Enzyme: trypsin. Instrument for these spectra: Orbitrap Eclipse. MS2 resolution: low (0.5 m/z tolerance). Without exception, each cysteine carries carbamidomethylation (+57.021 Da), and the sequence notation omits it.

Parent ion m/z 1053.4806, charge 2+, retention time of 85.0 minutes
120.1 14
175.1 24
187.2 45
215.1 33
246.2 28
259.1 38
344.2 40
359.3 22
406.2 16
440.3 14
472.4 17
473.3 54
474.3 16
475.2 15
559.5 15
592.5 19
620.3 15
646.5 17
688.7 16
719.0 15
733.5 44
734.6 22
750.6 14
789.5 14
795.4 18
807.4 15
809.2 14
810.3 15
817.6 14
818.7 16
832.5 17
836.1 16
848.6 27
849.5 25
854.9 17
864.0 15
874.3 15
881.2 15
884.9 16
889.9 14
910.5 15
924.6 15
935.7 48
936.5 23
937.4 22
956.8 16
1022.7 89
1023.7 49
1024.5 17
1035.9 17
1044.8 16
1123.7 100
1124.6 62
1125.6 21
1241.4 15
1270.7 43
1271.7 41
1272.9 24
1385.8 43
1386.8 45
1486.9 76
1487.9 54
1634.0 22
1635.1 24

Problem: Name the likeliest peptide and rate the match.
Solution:
#1 DVEEFTDFTSSDSSSLLAR 99%

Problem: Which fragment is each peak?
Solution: y11 at 1123.7, y10 at 1022.7, y14 at 1486.9, y11 isotope at 1124.6, y14 isotope at 1487.9, b4 at 473.3, y10 isotope at 1023.7, y9 at 935.7, y13 isotope at 1386.8, a2 at 187.2, y7 at 733.5, y13 at 1385.8, y12 at 1270.7, y12 isotope at 1271.7, b3 at 344.2, b2 at 215.1, y2 at 246.2, y8 at 848.6, y15 isotope at 1635.1, y1 at 175.1, y9 isotope at 936.5, y7 isotope at 734.6, y15 at 1634.0, y3 at 359.3, a5 at 592.5, y6 at 646.5, y4 at 472.4, prec-H2O++ at 1044.8, b4 isotope at 474.3, b5 at 620.3, y5 at 559.5, Imm-F at 120.1, y15++ at 817.6

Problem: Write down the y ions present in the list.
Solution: y1, y2, y3, y4, y5, y6, y7, y8, y9, y10, y11, y12, y13, y14 and y15.

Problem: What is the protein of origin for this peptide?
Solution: Uncharacterized protein (TGME49_234250, S8ETW5), residues 1551 to 1569.

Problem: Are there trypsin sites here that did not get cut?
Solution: None were missed.